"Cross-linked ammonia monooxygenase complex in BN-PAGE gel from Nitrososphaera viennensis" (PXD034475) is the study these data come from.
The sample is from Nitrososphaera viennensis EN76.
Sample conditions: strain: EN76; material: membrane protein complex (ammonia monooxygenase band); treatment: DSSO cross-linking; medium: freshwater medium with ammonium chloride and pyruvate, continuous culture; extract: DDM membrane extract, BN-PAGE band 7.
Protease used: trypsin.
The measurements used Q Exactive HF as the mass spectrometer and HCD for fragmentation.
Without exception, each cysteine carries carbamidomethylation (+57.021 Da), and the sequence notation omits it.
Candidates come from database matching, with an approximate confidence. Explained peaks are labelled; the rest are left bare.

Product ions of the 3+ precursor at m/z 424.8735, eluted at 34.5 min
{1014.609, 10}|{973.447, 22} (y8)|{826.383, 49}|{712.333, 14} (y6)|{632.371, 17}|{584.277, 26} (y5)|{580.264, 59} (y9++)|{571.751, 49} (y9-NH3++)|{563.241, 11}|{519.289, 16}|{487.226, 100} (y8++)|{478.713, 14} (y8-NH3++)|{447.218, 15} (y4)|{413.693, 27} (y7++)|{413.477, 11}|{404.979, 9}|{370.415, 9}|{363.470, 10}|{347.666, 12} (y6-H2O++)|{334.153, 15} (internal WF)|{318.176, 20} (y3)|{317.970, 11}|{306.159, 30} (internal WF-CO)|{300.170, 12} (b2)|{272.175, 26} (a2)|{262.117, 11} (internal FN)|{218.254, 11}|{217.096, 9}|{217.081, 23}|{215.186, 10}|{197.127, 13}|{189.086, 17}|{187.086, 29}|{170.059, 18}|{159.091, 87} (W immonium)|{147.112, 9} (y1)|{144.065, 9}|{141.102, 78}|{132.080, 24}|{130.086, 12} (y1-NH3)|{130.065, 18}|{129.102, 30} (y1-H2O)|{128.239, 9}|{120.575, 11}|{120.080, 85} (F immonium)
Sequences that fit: {"IWFNQHEGNK": "secure, 99%"}
Mods: none; Chemical formula: C58H81N17O16; Backbone bonds with an ion: 8 of 9; Residues the ladder does not order: G8-N9